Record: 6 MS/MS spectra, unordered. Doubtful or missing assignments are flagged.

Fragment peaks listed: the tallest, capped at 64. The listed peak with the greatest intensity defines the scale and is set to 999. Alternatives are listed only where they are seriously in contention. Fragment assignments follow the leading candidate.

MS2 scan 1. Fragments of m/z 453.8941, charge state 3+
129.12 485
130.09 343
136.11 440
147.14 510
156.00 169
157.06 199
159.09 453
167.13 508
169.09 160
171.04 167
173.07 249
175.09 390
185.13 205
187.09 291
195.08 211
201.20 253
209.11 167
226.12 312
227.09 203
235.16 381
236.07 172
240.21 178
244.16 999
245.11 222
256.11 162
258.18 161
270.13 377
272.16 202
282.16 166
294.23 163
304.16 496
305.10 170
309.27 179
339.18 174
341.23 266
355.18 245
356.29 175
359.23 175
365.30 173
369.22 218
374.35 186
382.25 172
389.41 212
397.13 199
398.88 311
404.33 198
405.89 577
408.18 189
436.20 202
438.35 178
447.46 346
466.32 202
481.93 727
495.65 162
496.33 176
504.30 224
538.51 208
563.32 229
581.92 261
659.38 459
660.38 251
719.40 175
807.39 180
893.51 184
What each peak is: y1 147.14, y2 244.16, y6 659.38, y7(2+) 398.88, y8 893.51, y8(2+) 447.46, b2 187.09, y1-H2O 129.12, y2-H2O 226.12, y3-NH3 341.23, y9-H3PO4(2+) 481.93, y10-H3PO4(2+) 538.51, y11-H3PO4(2+) 581.92, b2-H2O 169.09, b3-H2O 282.16, b4-H3PO4 369.22, b5-H3PO4 466.32, a2 159.09, a3 272.16, y6 iso1 660.38
Sequence: VSLS(ph)PHSTLNPK
Estimated probability: 0.95
Mods: phosphorylation on S4

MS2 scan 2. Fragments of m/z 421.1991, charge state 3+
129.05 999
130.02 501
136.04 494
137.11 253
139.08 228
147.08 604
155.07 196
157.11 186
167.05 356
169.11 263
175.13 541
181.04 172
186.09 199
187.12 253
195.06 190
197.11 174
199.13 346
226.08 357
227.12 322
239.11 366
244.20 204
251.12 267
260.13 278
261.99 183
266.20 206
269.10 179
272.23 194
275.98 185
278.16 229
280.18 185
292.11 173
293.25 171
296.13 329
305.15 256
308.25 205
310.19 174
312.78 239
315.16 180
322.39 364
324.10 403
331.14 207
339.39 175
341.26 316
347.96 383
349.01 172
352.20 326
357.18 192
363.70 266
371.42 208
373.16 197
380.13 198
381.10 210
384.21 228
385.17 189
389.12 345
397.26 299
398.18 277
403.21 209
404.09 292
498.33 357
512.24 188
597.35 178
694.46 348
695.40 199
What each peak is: y1 147.08, y2 260.13, y3 397.26, y4 498.33, y5 597.35, y6 694.46, y6(2+) 347.96, b2 175.13, b2-H2O 157.11, b3-H3PO4 244.20, b8-H3PO4(2+) 384.21, b3-H2O or b6-H2O(2+) 324.10, y6 iso1 695.40
Sequence: SSS(ph)PEPVTHLK
Estimated probability: 0.65
Competing matches: SS(ph)SPEPVTHLK, 0.20; S(ph)SSPEPVTHLK, 0.10

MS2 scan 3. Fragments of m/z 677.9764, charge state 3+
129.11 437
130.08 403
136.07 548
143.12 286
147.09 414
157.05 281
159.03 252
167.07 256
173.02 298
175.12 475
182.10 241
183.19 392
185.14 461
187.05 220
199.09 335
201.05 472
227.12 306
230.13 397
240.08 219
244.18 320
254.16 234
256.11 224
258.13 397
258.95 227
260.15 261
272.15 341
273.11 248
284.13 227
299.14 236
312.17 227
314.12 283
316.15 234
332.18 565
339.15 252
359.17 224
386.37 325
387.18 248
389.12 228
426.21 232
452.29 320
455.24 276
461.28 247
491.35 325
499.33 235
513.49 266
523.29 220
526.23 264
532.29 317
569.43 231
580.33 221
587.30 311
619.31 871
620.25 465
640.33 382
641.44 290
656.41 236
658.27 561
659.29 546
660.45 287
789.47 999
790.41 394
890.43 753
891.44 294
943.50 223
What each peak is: no ion series assigned
Sequence: unknown

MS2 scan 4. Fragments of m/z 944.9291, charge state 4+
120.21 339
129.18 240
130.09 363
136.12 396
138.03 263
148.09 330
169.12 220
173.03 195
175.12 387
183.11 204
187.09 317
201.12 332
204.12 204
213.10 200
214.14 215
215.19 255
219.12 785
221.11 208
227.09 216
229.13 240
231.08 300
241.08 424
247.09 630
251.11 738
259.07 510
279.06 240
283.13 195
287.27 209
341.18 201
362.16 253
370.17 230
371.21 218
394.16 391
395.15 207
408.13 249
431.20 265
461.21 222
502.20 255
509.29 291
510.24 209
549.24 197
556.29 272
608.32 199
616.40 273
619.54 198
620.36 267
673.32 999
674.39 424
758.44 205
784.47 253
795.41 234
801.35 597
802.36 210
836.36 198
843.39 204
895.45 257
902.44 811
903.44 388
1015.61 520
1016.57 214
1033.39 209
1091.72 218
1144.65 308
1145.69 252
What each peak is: no ion series assigned
Sequence: unidentified

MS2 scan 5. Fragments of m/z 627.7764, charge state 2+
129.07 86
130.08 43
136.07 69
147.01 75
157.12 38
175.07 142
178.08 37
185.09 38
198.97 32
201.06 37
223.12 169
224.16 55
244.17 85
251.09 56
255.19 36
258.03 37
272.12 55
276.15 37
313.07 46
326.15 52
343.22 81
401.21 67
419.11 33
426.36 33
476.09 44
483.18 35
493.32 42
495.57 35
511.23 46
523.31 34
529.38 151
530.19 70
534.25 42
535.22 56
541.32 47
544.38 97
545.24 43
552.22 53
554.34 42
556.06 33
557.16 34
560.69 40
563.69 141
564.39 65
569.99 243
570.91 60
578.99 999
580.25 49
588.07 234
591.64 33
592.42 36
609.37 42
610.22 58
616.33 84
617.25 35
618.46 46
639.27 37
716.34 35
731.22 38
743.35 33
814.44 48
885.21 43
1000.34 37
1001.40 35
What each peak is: y1 175.07, y3 343.22, y6 616.33, y7 731.22, b2 244.17, b5 639.27, y1-H2O 157.12, y3-NH3 326.15, y10-H3PO4 1000.34, b3-H3PO4 313.07, b4-H3PO4 426.36, b8-H3PO4 814.44, a1 129.07, precursor-H3PO4(2+) 578.99, y6 iso1 617.25
Sequence: RSS(ph)IDGSEPAR
Estimated probability: 0.80
Competing matches: RS(ph)SIDGSEPAR, 0.15

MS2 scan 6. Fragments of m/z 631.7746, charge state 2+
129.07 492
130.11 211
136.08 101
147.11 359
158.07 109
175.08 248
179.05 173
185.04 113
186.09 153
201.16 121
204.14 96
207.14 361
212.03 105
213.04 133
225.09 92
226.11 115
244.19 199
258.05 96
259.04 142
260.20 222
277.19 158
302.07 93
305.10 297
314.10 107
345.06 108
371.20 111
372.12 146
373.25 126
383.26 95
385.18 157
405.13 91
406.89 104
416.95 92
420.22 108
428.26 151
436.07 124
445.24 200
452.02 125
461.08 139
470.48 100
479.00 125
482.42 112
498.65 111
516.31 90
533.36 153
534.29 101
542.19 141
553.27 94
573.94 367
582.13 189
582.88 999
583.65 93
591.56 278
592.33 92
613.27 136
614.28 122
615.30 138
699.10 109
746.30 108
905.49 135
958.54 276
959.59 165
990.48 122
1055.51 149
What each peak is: y1 147.11, y2 260.20, y4 445.24, y7 746.30, y9 958.54, b2 305.10, y1-H2O 129.07, y3-NH3 371.20, y4-NH3 428.26, b2-H3PO4 207.14, precursor-H3PO4(2+) 582.88, y9 iso1 959.59
Sequence: HS(ph)PDTAEGQLK
Estimated probability: 0.99
Mods: phosphorylation on S2

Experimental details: Sampled organism(s): Mus musculus. Mass spectrometer used: Orbitrap Fusion Lumos. The fragment scans are low resolution (about ±0.5 m/z).